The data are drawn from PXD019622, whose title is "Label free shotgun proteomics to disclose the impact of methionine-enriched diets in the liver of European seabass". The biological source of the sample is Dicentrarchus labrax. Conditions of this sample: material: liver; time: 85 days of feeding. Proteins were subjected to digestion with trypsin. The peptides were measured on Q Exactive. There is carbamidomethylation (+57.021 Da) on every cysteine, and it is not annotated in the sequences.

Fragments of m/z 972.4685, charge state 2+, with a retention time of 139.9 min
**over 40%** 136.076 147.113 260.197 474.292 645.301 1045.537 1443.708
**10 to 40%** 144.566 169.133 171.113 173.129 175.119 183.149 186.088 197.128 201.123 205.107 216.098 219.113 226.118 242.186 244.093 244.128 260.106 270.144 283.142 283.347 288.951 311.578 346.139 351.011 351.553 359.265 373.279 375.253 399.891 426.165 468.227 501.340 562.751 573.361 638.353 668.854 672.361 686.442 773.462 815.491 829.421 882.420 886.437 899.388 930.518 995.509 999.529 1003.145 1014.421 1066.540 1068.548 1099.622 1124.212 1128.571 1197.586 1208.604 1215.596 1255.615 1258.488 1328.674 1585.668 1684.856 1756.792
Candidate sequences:
1) (pyro)-QAYFDKYDDELVDVLK	99%
PTMs: cyclisation to pyroglutamate on the N-terminus
Elemental formula: C90H130N18O30
Calculated mass: 1942.9200 Da
Matched intensity: 43%
Bond coverage: 12 of 15
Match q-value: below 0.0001
Neutral mass: 1942.922 Da
Residues the ladder does not order: Q1-Y3, F4-D5
Fragment ions:
  147.113 y1
  260.197 y2
  359.265 y3
  474.292 y4
  573.361 y5
  686.442 y6
  815.491 y7
  930.518 y8
  1045.537 y9
  1208.604 y10
  668.854 y11++
  346.139 b3
  899.388 b7
  1014.421 b8
  1258.488 b10
  1585.668 b13
  242.186 y2-H2O
  244.128 internal DK
  426.165 internal YFD
  136.076 Y immonium